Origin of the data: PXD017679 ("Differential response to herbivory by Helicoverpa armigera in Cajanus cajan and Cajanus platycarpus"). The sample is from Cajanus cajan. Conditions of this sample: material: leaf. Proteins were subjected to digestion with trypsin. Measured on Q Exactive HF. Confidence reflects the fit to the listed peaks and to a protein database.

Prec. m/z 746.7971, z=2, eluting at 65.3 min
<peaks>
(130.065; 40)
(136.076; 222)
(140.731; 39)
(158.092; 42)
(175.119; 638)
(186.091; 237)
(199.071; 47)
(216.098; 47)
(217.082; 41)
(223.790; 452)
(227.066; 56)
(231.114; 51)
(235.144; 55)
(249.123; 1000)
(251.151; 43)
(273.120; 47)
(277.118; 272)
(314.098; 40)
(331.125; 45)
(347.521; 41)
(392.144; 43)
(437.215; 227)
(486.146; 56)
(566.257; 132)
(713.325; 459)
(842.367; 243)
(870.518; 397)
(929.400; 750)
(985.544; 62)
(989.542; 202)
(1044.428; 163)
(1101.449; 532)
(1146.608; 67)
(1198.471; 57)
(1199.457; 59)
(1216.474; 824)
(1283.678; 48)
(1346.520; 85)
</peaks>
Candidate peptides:
- FEDGDSEFEFDR (secure)
Modifications: none
Elemental formula: C65H85N15O26
Monoisotopic mass: 1491.5790 Da
Mass error: +0.4 ppm
Explained intensity: 71%
Bonds covered: 9 of 11
Protein match: Early nodulin-like protein 2 (KK1_014273, A0A151SVM2)
Residues: 92-103
Organism: Cajanus cajan
Order taken from the database: F1-E2, F10-D11
Interpreted peaks:
ion	m/z
y1-NH3+	158.092
y1+	175.119
SE-H2O internal	199.071
SE internal	217.082
a2+	249.123
y2-NH3+	273.120
b2+	277.118
b3+	392.144
y3+	437.215
y4+	566.257
y5+	713.325
y6+	842.367
y7+	929.400
y8+	1044.428
y9+	1101.449
y10-H2O+	1198.471
y10-NH3+	1199.457
y10+	1216.474